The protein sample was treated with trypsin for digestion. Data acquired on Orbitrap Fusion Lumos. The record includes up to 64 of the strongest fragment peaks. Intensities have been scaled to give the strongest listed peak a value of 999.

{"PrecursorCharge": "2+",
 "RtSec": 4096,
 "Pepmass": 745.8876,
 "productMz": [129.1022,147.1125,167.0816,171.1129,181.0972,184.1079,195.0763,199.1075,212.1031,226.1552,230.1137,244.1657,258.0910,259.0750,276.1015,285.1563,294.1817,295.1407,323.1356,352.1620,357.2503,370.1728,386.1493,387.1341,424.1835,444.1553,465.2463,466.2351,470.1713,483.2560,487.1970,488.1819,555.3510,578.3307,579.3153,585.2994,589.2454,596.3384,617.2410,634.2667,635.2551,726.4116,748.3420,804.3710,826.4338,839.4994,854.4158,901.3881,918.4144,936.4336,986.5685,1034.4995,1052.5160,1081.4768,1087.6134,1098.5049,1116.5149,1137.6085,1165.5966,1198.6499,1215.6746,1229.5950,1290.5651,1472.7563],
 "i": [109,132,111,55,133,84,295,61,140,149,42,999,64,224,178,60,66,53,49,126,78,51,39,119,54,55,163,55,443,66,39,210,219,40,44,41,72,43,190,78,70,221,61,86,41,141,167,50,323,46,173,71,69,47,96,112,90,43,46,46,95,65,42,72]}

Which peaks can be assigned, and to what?
147.1125 -> y1 +K | 244.1657 -> y2 +P | 357.2503 -> y3 +I | 555.3510 -> y5 +PT | 726.4116 -> y7 +GN | 839.4994 -> y8 +L | 986.5685 -> y9 +F | 1087.6134 -> y10 +T | 1215.6746 -> y11 +Q | 276.1015 -> b2 +QM(ox) | 936.4336 -> b8 | 129.1022 -> y1-H2O | 226.1552 -> y2-H2O | 1198.6499 -> y11-NH3 | 212.1031 -> b2-CH4SO | 258.0910 -> b2-H2O | 259.0750 -> b2-NH3 | 386.1493 -> b3-H2O | 387.1341 -> b3-NH3 | 487.1970 -> b4-H2O | 488.1819 -> b4-NH3 | 634.2667 -> b5-H2O | 635.2551 -> b5-NH3 | 804.3710 -> b7-H2O | 918.4144 -> b8-H2O | 1116.5149 -> b10-H2O | 1229.5950 -> b11-H2O | 171.1129 -> int. LG | 181.0972 -> int. PT-H2O | 199.1075 -> int. PT | 230.1137 -> int. QT | 285.1563 -> int. LGN | 370.1728 -> int. GNPT

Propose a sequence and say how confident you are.
QM(ox)QTFLGNPTIPK
Probability: 99%
Other contenders: n/a

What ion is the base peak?
Peak m/z 244.1657 -> y2: the last 2 residues (PK), charge 1+.

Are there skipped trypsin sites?
No.